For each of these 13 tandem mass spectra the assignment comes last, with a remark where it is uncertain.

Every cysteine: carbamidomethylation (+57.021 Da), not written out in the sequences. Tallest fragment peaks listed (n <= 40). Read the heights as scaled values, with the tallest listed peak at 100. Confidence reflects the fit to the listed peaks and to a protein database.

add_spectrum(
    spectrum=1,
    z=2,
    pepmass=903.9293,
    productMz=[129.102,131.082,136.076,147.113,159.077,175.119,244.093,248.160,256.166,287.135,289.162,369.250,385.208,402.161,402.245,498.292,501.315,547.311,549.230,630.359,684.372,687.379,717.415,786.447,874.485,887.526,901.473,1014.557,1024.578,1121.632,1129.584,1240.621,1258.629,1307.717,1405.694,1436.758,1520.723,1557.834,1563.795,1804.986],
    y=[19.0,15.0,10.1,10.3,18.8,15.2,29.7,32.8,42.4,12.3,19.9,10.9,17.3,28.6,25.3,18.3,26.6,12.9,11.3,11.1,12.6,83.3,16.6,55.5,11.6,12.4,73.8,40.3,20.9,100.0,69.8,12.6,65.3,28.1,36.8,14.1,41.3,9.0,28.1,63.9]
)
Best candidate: SAQDFEDLDVGEVLNR (confident, 99%)
Explained peaks: 131.082 (a2), 159.077 (b2), 175.119 (y1), 244.093 (int. QD), 287.135 (b3), 289.162 (y2), 385.208 (int. LDVG), 402.161 (b4), 402.245 (y3), 501.315 (y4), 549.230 (b5), 630.359 (y5), 687.379 (y6), 786.447 (y7), 901.473 (y8), 1014.557 (y9), 1129.584 (y10), 1240.621 (y11-H2O), 1258.629 (y11), 1405.694 (y12), 1520.723 (y13)

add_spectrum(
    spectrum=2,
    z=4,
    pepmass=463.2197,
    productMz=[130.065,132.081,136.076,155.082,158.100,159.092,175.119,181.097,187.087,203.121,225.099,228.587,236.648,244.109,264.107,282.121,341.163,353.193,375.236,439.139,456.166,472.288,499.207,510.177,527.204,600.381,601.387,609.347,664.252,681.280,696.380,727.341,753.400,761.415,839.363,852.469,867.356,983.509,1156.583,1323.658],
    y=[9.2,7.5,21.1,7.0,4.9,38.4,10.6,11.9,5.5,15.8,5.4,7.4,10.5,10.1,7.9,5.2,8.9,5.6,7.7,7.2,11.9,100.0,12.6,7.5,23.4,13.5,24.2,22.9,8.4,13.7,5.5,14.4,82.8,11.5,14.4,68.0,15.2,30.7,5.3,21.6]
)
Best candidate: CGTHAPGWMVGSHPSLR (confident, 99%)
Explained peaks: 155.082 (int. PG), 159.092 (immonium W), 175.119 (y1), 225.099 (int. SH), 228.587 (b4++), 236.648 (y4++), 244.109 (int. GW), 264.107 (b5++), 282.121 (int. GSH), 341.163 (int. PGW), 375.236 (y3), 456.166 (b4), 472.288 (y4), 499.207 (a5), 527.204 (b5), 609.347 (y5), 681.280 (b7), 696.380 (y6), 753.400 (y7), 839.363 (a8), 852.469 (y8), 867.356 (b8), 983.509 (y9), 1323.658 (y12)

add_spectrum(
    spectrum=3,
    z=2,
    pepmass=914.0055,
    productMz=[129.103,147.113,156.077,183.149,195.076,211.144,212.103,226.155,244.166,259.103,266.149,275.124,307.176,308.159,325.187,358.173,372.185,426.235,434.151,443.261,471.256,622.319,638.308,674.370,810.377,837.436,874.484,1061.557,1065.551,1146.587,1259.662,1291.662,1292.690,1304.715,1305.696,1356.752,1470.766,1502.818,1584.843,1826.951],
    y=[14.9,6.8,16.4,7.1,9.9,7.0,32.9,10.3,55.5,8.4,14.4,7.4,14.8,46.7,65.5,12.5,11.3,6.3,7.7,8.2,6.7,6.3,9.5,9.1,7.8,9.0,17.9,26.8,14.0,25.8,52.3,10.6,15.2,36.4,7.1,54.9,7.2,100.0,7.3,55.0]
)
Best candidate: NPLPTPQTLHEELIPK (fairly confident, 90%)
Explained peaks: 129.103 (y1-H2O), 147.113 (y1), 183.149 (int. PL-CO), 195.076 (b2-NH3), 211.144 (int. PL), 212.103 (b2), 226.155 (y2-H2O), 244.166 (y2), 307.176 (b3-H2O), 308.159 (b3-NH3), 325.187 (b3), 1304.715 (y11), 1470.766 (b13), 1502.818 (y13)

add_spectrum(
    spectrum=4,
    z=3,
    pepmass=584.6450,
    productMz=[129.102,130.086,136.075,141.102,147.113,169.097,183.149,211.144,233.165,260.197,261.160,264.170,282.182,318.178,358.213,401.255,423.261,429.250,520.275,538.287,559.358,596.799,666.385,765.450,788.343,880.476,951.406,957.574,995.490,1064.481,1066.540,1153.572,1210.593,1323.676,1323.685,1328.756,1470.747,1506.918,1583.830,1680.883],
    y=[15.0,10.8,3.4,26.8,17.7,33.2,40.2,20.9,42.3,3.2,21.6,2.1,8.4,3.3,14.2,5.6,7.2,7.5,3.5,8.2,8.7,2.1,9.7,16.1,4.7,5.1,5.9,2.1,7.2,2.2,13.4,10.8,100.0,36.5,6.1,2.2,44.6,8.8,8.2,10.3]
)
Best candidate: APIFIGSADDVKDYLK (confident, 99%)
Explained peaks: 129.102 (y1-H2O), 130.086 (y1-NH3), 136.075 (immonium Y), 141.102 (a2), 147.113 (y1), 169.097 (b2), 183.149 (int. PI-CO), 211.144 (int. PI), 233.165 (int. IF-CO), 260.197 (y2), 261.160 (int. IF), 264.170 (b3-H2O), 282.182 (b3), 318.178 (int. FIG), 358.213 (int. PIF), 401.255 (a4), 423.261 (y3), 429.250 (b4), 520.275 (y4-H2O), 538.287 (y4), 596.799 (y11-H2O++), 666.385 (y5), 765.450 (y6), 880.476 (y7), 1066.540 (y9), 1153.572 (y10), 1210.593 (y11), 1323.676 (y12), 1470.747 (y13), 1583.830 (y14), 1680.883 (y15)

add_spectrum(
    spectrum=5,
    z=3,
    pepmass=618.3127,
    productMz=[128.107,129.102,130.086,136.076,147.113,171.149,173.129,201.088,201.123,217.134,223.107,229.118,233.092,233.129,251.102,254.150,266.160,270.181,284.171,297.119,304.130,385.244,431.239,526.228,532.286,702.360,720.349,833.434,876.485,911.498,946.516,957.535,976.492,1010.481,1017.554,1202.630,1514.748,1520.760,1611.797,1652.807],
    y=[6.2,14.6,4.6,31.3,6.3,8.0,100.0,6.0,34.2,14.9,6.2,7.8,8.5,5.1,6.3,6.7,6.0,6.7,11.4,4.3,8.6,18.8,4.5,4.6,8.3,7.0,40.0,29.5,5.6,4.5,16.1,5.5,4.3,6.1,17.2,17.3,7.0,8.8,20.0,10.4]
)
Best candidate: TVYSAEGQALLGMTFHK (confident, 99%)
Explained peaks: 129.102 (y1-H2O), 130.086 (y1-NH3), 136.076 (immonium Y), 147.113 (y1), 173.129 (a2), 201.088 (int. AE), 201.123 (b2), 223.107 (int. YS-CO), 233.092 (int. YS-H2O), 251.102 (int. YS), 266.160 (y2-H2O), 284.171 (y2), 431.239 (y3), 532.286 (y4), 720.349 (y6), 833.434 (y7), 946.516 (y8), 1017.554 (y9), 1202.630 (y11), 1652.807 (y15)

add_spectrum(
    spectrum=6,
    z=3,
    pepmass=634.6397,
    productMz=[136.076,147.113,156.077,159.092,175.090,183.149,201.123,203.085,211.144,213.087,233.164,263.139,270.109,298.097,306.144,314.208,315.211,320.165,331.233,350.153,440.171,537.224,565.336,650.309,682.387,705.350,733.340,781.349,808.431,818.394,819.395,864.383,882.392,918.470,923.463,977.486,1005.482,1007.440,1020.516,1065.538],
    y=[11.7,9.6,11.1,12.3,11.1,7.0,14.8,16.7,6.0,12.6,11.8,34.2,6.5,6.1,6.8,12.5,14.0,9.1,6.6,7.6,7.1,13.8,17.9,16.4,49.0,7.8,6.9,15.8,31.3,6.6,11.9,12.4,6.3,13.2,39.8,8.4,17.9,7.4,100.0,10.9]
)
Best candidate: LPHCAAMTPDGWSFALK (confident, 99%)
Explained peaks: 147.113 (y1), 159.092 (immonium W), 175.090 (int. AM-CO), 183.149 (a2), 203.085 (int. AM), 211.144 (b2), 213.087 (int. PD), 270.109 (int. PDG), 298.097 (int. HC), 306.144 (int. SFA), 314.208 (y3-NH3), 331.233 (y3), 440.171 (int. HCAA), 537.224 (int. PHCAA), 565.336 (y5), 650.309 (b6), 781.349 (b7), 808.431 (y7), 864.383 (b8-H2O), 882.392 (b8), 923.463 (y8), 1020.516 (y9)

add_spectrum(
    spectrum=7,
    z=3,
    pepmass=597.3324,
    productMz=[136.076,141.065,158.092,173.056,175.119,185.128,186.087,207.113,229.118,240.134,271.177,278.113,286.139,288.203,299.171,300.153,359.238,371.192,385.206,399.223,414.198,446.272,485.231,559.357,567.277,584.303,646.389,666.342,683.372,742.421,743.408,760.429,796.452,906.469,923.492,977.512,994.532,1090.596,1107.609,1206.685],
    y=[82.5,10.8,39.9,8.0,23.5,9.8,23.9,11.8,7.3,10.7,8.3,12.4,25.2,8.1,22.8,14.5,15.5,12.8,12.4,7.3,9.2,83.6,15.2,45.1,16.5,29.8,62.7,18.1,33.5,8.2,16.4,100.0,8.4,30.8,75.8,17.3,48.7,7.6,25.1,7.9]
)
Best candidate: NALDAVVLAYNSISALR (confident, 99%)
Explained peaks: 136.076 (immonium Y), 158.092 (a2), 175.119 (y1), 185.128 (int. AL), 186.087 (b2), 229.118 (int. LD), 271.177 (a3), 278.113 (int. YN), 286.139 (int. DAV), 288.203 (y2), 299.171 (b3), 300.153 (int. ALD), 359.238 (y3), 371.192 (int. ALDA), 385.206 (int. DAVV), 399.223 (int. LDAV), 414.198 (b4), 446.272 (y4), 485.231 (b5), 559.357 (y5), 567.277 (b6-NH3), 584.303 (b6), 646.389 (y6), 666.342 (b7-NH3), 683.372 (b7), 742.421 (y7-H2O), 743.408 (y7-NH3), 760.429 (y7), 796.452 (b8), 906.469 (y8-NH3), 923.492 (y8), 977.512 (y9-NH3), 994.532 (y9), 1090.596 (y10-NH3), 1107.609 (y10), 1206.685 (y11)

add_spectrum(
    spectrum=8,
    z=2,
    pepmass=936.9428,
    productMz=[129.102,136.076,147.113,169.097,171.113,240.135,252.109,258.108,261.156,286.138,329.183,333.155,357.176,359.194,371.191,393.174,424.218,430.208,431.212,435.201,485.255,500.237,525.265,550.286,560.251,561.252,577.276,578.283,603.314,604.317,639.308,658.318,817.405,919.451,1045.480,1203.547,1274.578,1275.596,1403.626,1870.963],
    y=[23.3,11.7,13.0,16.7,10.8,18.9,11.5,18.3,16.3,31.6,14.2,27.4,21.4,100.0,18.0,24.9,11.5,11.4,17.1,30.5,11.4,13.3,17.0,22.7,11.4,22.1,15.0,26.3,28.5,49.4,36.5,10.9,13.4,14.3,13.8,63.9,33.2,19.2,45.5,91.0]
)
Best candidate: VADALEAGTCFVNTYNK (confident, 99%)
Explained peaks: 129.102 (y1-H2O), 136.076 (immonium Y), 147.113 (y1), 171.113 (b2), 258.108 (int. ADA), 261.156 (y2), 286.138 (b3), 329.183 (a4), 357.176 (b4), 371.191 (int. ADAL), 424.218 (y3), 525.265 (y4), 639.308 (y5), 1045.480 (y8), 1203.547 (y10), 1274.578 (y11), 1403.626 (y12)

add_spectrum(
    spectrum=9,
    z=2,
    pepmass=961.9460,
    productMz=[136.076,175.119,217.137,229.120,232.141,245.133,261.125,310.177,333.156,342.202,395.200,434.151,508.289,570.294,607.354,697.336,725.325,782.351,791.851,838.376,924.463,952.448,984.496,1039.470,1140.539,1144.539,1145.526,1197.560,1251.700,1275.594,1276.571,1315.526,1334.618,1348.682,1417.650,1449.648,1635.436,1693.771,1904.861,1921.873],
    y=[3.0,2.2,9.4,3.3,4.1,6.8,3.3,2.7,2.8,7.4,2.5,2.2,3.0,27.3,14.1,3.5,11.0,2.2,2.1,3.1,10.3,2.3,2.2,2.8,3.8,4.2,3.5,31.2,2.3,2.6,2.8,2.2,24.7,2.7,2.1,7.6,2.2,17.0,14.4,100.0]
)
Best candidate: IMFNAAMCAETLPYYK (fairly confident, 90%)
Explained peaks: 136.076 (immonium Y), 217.137 (a2), 245.133 (b2), 310.177 (y2), 570.294 (y4), 984.496 (y8), 1144.539 (y9), 1275.594 (y10), 1417.650 (y12)
Likely also present: LDLMDHGTDAMDVLYGR [z=2] - 175.119 (y1), 229.120 (b2), 232.141 (y2), 342.202 (b3), 508.289 (y4), 607.354 (y5), 782.351 (b7), 924.463 (y8), 1140.539 (y10), 1197.560 (y11), 1315.526 (b12), 1334.618 (y12), 1449.648 (y13), 1693.771 (y15)

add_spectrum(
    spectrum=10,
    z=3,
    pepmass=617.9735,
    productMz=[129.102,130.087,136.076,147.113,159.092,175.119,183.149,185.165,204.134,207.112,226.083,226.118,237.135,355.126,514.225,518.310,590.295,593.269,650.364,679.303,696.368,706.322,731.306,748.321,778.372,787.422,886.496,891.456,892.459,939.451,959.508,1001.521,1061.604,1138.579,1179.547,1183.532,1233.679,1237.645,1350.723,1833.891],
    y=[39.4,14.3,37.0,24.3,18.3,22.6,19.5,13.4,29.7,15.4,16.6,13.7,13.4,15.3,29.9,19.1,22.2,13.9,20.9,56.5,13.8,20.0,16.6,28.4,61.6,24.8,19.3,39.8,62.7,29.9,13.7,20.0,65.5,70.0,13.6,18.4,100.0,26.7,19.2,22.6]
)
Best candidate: ENEELVHDVHFWIGK (confident, 99%)
Explained peaks: 129.102 (y1-H2O), 130.087 (y1-NH3), 147.113 (y1), 159.092 (immonium W), 204.134 (y2), 226.083 (b2-H2O), 355.126 (b3-H2O), 593.269 (b10-NH3++), 650.364 (y5), 787.422 (y6), 886.496 (y7), 1001.521 (y8), 1138.579 (y9), 1237.645 (y10), 1350.723 (y11)

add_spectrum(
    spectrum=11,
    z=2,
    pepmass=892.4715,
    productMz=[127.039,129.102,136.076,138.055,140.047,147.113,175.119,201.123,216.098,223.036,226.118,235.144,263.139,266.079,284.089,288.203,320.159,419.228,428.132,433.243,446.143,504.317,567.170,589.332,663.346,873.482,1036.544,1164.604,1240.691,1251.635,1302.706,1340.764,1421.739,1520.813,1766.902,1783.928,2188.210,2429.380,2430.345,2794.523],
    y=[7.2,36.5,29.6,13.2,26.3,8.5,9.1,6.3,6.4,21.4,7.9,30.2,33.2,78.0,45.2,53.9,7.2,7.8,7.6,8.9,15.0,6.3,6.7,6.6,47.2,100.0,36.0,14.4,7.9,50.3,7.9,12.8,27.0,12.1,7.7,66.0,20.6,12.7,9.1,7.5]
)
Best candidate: DKNWTNFVFITTVAK (tentative, 60%)
Explained peaks: 129.102 (y1-H2O), 147.113 (y1), 201.123 (y2-NH3), 226.118 (b2-H2O), 1240.691 (y11), 1783.928 (parent)

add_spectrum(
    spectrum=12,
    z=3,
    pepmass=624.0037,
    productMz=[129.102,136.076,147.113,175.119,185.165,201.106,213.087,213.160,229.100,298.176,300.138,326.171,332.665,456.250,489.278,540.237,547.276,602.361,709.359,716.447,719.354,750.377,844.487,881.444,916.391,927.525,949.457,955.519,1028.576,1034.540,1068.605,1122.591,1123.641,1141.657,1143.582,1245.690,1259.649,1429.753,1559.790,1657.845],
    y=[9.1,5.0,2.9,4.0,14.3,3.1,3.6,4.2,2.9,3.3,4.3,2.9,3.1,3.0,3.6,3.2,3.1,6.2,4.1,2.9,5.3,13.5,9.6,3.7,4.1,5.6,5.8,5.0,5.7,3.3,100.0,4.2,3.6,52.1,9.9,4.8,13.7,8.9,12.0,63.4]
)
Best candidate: LVPMAVHGALTAYENRK (fairly confident, 90%)
Explained peaks: 129.102 (y1-H2O), 136.076 (immonium Y), 147.113 (y1), 185.165 (a2), 213.160 (b2), 300.138 (int. PMA), 709.359 (y5), 881.444 (y7), 1122.591 (y10), 1259.649 (y11), 1429.753 (y13), 1657.845 (y15)

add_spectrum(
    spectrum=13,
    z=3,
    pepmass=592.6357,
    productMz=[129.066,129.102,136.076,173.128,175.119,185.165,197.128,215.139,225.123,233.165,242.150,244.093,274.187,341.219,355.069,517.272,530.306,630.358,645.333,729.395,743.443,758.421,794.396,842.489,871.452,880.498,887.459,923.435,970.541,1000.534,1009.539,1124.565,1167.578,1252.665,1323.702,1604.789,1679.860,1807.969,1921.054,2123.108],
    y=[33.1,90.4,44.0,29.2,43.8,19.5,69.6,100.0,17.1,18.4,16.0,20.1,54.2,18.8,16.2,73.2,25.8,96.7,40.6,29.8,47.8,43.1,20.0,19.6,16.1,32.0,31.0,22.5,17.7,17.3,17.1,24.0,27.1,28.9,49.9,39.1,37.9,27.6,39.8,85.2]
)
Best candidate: ATFEQAQIELDQLNR (fairly confident, 90%)
Explained peaks: 175.119 (y1), 530.306 (y4), 645.333 (y5), 758.421 (y6), 887.459 (y7), 1000.534 (y8)

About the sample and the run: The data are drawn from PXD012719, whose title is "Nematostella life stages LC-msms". The origin of the sample is Nematostella vectensis. The proteins had been digested by trypsin. Analysis was carried out on Q Exactive. Multiply charged fragments may be listed at their singly charged m/z, since the data were charge-deconvoluted.